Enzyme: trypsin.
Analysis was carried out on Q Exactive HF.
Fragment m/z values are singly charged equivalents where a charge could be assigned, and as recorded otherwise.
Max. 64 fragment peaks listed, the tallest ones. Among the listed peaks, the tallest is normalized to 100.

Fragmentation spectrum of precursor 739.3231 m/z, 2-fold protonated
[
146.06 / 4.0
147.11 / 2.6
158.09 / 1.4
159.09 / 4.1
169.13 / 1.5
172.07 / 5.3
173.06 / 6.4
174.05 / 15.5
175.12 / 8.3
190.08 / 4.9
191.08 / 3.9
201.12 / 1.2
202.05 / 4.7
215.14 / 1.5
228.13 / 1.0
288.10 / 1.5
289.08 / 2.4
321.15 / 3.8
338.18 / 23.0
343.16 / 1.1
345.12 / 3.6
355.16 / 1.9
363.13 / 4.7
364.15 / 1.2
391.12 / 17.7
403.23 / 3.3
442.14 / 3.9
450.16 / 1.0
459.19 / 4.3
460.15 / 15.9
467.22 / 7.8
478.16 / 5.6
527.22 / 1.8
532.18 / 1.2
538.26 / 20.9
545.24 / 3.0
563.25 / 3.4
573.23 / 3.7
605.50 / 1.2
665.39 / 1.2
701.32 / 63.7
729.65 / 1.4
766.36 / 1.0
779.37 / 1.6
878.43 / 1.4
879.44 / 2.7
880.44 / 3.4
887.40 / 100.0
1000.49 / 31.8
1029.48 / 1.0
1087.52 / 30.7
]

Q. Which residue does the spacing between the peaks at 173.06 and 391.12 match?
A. Observed 218.06, residue mass 218.07, matched to tryptophan (W) with dioxidation.

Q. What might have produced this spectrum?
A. DGW[Dioxidation]SLWYAEYR, probability 90%

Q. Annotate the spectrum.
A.
158.09 y1-17
159.09 imm. W
173.06 b2
175.12 y1
201.12 internal-SL
321.15 y2-17
338.18 y2
363.13 a3
364.15 internal-YAE
391.12 b3
450.16 a4
460.15 b4-18
467.22 y3
478.16 b4
538.26 y4
573.23 b5-18
701.32 y5
887.40 y6
1000.49 y7
1087.52 y8

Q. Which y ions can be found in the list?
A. y1, y2, y3, y4, y5, y6, y7 and y8.

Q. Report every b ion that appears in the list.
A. b2, b3 and b4.

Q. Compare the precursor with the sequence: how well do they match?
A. Computed m/z 739.3228, giving +0.4 ppm error.